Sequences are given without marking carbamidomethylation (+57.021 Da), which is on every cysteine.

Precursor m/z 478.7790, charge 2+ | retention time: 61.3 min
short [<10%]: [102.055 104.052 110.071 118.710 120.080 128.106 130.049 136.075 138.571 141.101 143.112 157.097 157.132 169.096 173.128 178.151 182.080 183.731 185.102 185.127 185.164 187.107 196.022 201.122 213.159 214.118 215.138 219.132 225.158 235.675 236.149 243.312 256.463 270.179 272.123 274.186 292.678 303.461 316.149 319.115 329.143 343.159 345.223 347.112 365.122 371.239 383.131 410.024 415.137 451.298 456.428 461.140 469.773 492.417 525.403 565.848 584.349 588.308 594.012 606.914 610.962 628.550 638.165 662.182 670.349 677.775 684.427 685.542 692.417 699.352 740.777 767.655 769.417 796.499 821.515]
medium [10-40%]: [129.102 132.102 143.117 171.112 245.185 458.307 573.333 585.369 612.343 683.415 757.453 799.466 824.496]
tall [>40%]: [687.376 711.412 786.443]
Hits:
- GLVNDLARV: very strong
Formula: C41H73N13O13
Calculated monoisotopic mass: 955.5451 Da
Bonds covered: 6 of 8
Protein match: E3 ubiquitin-protein ligase HUWE1 (HUWE1, Q7Z6Z7)
Location: 2220-2228
Measured neutral mass: 955.543 Da
Order not fixed by the main ion series: G1-L2, R8-V9
Ion assignments: 687.376 (y6); 786.443 (y7); 143.117 (a2); 573.333 (y5); 458.307 (y4); 171.112 (b2); 345.223 (y3); 670.349 (y6-NH3); 769.417 (y7-NH3); 185.164 (internal LV-CO); 214.118 (internal VN); 157.132 (internal LA-CO); 213.159 (internal LV); 270.179 (b3); 469.773 (parent-H2O++); 343.159 (internal NDL); 329.143 (internal VND); 274.186 (y2); 185.127 (internal LA)

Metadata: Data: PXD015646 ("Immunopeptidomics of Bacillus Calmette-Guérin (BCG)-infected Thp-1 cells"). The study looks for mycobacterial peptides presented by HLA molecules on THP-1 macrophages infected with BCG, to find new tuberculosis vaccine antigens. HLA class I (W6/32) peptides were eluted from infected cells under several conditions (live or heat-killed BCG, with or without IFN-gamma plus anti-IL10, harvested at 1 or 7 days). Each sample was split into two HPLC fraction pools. PMA-differentiated THP-1 cells infected with BCG-GFP; lysis, immunoprecipitation with W6/32 (HLA class I), acid elution, RP-HPLC cleanup into two pooled fractions (odd/even); nanoLC-MS/MS on Orbitrap Fusion Lumos, HCD, searched with no enzyme specificity. Experimental condition: organism: Homo sapiens infected with Mycobacterium bovis BCG; strain: THP-1; material: macrophage-like cells (PMA-differentiated); treatment: infection with BCG-GFP; extract: HLA class I-bound peptides (W6/32 immunoprecipitation); fraction: pooled even HPLC fractions. Digestion protocol: none (no protease). Instrument used: Orbitrap Fusion Lumos.